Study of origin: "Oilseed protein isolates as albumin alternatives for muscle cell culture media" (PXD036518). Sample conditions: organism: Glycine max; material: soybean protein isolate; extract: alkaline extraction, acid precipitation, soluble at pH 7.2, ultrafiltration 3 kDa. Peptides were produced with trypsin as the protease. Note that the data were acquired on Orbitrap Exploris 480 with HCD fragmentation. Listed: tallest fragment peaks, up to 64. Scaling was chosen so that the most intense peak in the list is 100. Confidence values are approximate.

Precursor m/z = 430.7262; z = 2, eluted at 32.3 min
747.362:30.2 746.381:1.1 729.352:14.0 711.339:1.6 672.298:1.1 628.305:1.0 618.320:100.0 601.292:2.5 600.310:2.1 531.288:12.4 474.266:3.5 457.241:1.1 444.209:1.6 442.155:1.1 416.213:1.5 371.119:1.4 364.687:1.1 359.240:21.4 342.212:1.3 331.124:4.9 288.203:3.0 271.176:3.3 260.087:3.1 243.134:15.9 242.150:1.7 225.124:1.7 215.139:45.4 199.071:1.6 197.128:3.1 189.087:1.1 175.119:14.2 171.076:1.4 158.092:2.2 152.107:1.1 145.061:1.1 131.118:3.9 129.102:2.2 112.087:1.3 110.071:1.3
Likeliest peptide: LQ[Deamidated]SGDALR (confidence 98%)
Matched intensity: 91% | Cleavages seen: 7 of 7 | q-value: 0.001 | Precursor neutral mass: 859.438 Da
Peak identities: 175.119: y1+ +R, 288.203: y2+ +L, 359.240: y3+ +A, 474.266: y4+ +D, 531.288: y5+ +G, 618.320: y6+ +S, 747.362: y7+ +Q[Deamidated], 243.134: b2+ +LQ[Deamidated], 158.092: y1-NH3+, 271.176: y2-NH3+, 342.212: y3-NH3+, 457.241: y4-NH3+, 600.310: y6-H2O+, 601.292: y6-NH3+, 729.352: y7-H2O+, 225.124: b2-H2O+, 215.139: a2+, 145.061: internal-SG, 260.087: internal-SGD, 331.124: internal-SGDA, 112.087: imm R-NH3